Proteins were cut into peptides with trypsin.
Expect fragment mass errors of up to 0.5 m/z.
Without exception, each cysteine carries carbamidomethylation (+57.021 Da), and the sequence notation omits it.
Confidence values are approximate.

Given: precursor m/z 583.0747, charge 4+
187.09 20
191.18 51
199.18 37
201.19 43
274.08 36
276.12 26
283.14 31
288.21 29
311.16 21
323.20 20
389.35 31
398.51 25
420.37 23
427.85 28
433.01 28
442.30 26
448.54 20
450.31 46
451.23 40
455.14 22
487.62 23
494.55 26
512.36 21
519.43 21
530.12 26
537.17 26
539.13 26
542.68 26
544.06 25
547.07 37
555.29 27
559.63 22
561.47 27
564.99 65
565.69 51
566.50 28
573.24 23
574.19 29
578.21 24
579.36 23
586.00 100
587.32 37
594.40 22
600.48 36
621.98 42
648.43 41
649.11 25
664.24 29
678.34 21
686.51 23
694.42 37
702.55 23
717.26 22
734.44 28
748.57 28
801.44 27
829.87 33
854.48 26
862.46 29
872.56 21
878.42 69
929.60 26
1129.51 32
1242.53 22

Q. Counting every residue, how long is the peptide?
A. It contains 22 residues.

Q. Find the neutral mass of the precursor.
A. In daltons, 2328.270, from (m/z − 1.00728) × 4.

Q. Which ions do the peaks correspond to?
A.
b3 274.08
y2 276.12
y3 389.35
y5-H2O 555.29
y5 573.24
y16 3+ or b12-H2O 2+ 586.00
y12 2+ 648.43
y6 702.55
y13 2+ 717.26
y7 801.44
y15 2+ 829.87
y16 2+ 878.42
y8 929.60

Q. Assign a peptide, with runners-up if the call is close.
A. SGEAETPPKHPGVLKVEAILEK [very high]

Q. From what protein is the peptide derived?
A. BAG family molecular chaperone regulator 3 (Bag3, Q9JLV1), residues 415 to 436.

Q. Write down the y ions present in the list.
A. y2, y3, y5, y6, y7, y8, y12, y13, y15 and y16.

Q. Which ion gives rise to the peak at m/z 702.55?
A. m/z 702.55 corresponds to y6, i.e. the last 6 residues (EAILEK), charge 1+.